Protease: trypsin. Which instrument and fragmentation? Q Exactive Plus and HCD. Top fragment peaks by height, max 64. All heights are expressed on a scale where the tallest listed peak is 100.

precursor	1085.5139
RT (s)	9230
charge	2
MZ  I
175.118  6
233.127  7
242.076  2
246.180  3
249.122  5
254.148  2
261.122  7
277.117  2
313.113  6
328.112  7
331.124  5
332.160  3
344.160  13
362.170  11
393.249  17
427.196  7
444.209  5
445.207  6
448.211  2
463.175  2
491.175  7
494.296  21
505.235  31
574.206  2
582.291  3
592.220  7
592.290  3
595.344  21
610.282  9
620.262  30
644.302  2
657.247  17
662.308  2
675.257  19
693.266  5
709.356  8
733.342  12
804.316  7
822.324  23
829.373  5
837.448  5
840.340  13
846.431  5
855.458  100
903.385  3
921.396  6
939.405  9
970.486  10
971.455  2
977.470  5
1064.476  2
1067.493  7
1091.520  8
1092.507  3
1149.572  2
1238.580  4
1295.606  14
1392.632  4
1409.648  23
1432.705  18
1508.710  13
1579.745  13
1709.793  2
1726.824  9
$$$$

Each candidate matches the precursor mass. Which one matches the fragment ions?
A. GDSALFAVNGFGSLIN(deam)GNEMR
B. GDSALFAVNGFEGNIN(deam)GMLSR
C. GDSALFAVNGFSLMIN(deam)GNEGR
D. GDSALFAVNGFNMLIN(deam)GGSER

D, namely GDSALFAVNGFNMLIN(deam)GGSER.

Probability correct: 99%
Annotated peaks: 175.12 y(1); 242.08 b(3)-H2O; 313.11 b(4)-H2O; 331.12 b(4); 444.21 b(5); 448.21 y(4); 505.24 y(5); 620.26 y(6); 644.30 b(7)-H2O; 662.31 b(7); 733.34 y(7); 846.43 y(8); 977.47 y(9); 1091.52 y(10); 1238.58 y(11); 1295.61 y(12); 1392.63 y(13)-NH3; 1409.65 y(13); 1508.71 y(14); 1579.75 y(15); 1709.79 y(16)-NH3; 1726.82 y(16)